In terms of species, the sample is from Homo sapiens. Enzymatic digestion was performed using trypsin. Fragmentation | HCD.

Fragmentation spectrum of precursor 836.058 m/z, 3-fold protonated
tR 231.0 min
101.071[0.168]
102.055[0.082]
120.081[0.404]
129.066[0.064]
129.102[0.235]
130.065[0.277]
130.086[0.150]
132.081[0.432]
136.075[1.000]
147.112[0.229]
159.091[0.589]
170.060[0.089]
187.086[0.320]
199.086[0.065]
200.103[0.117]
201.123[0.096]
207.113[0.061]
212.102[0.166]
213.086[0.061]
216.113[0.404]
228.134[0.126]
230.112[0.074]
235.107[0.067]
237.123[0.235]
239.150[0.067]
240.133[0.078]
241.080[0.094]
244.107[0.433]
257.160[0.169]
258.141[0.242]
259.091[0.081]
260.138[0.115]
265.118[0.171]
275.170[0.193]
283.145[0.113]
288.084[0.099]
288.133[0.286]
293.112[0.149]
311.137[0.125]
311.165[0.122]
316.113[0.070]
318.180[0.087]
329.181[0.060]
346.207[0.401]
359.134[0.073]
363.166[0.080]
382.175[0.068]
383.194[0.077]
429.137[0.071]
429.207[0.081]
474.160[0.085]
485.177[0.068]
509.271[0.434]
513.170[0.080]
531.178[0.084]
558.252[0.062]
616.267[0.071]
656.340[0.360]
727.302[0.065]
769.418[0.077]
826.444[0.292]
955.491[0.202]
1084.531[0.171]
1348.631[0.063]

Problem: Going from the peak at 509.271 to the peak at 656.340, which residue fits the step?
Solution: A residue mass of 147.068, that of phenylalanine (F), matches the observed gap of 147.069.

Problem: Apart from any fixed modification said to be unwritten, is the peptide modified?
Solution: Nope.

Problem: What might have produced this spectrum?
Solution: GWGDDITWVQTYEEGLFYAQK (prob. 98%)

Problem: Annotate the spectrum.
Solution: imm Q = 101.071, imm E = 102.055, imm F = 120.081, y1-H2O = 129.102, y1-NH3 = 130.086, imm Y = 136.075, y1 = 147.112, imm W = 159.091, AQ internal = 200.103, YA-CO internal = 207.113, QT-H2O internal = 212.102, a2 = 216.113, VQ internal = 228.134, QT internal = 230.112, YA internal = 235.107, TY-CO internal = 237.123, EE-H2O internal = 241.080, b2 = 244.107, y2-H2O = 257.160, y2-NH3 = 258.141, EE internal = 259.091, TW-CO internal = 260.138, TY internal = 265.118, y2 = 275.170, FY-CO internal = 283.145, GDD internal = 288.084, TW internal = 288.133, YE internal = 293.112, FY internal = 311.137, EEG internal = 316.113, GLF internal = 318.180, y3-NH3 = 329.181, y3 = 346.207, WGD internal = 359.134, YAQ internal = 363.166, FYA internal = 382.175, WGDD internal = 474.160, y4 = 509.271, b5-H2O = 513.170, b5 = 531.178, y5 = 656.340, b7-H2O = 727.302, y6 = 769.418, y7 = 826.444, y8 = 955.491, y9 = 1084.531, y11 = 1348.631

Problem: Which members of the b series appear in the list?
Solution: b2 and b5.